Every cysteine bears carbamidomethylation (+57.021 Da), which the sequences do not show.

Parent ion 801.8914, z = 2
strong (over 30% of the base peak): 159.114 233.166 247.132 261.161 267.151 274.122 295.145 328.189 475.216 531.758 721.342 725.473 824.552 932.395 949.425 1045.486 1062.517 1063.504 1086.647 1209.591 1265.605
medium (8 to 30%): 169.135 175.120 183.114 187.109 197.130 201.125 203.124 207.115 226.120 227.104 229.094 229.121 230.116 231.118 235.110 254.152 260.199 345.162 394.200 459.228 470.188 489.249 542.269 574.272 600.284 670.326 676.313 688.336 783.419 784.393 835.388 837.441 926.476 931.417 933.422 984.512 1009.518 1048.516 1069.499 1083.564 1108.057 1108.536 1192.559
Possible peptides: {"LCATQFNNIFFLD": "secure"}
Modifications: only the fixed ones
Chemical formula: C74H107N17O21S
Calculated monoisotopic mass: 1601.7548 Da
Share of listed intensity explained: 30%
Cleavages seen: 9 of 12
Source protein: Vacuolar fusion protein CCZ1 homolog (CCZ1, P86791)
Position in protein: 470-482
Organism: Homo sapiens
Observed mass: 1601.768 Da
Order taken from the database: L1-C2, T4-Q5, L12-D13
Assigned peaks:
247.132	y2
949.425	b8
1062.517	b9
1045.486	b9-17
1209.591	b10
932.395	b8-17
721.342	b6
274.122	b2
574.272	b5
394.200	y3
1192.559	b10-17
345.162	b3
835.388	b7
489.249	internal FNNI
931.417	b8-18
229.121	y2-18

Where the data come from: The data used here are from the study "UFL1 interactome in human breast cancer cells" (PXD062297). Organism: Homo sapiens. Experimental condition: strain: MDA-MB-231; material: cells; genotype: stable expression of Flag-UFL1; treatment: MG132; anti-Flag pull-down of Flag-UFL1; time: 6 h MG132; extract: anti-Flag immunoprecipitate, in-gel tryptic digest. Digestion was done with trypsin. Fragmentation by HCD; spectra measured on Q Exactive.